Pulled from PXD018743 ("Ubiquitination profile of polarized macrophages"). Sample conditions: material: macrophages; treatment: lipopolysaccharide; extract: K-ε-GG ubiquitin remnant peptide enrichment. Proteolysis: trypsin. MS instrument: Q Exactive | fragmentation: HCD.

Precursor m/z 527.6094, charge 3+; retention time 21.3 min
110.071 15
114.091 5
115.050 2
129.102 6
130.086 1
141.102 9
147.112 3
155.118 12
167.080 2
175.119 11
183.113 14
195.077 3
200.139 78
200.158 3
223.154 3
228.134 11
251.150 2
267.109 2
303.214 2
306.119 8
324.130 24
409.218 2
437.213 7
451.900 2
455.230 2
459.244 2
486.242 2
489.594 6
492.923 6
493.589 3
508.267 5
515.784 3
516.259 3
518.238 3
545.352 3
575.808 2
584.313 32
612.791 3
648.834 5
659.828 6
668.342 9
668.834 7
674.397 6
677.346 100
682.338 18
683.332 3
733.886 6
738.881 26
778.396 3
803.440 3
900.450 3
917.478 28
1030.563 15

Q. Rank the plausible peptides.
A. NIGEHINEEK(gg)KR
Estimated confidence: 0.95
Lower-ranked matches: NIGEHINEEKK(gg)R 0.05
Positional isomers that this scan does not fully resolve.

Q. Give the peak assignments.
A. 175.12: y1 +R, 303.21: y2 +K, 545.35: y3 +K(gg), 674.40: y4 +E, 803.44: y5 +E, 917.48: y6 +N, 459.24: y6(2+), 1030.56: y7 +I, 515.78: y7(2+), 584.31: y8(2+) +H, 648.83: y9(2+) +E, 677.35: y10(2+) +G, 451.90: y10(3+), 733.89: y11(2+) +I, 489.59: y11(3+), 228.13: b2 +NI, 900.45: y6-17, 668.34: y10-18(2+), 668.83: y10-17(2+), 200.14: a2, 223.15: internal HI-28, 251.15: internal HI, 267.11: internal EH, 306.12: internal GEH-18, 324.13: internal GEH, 437.21: internal IGEH, 110.07: imm(H)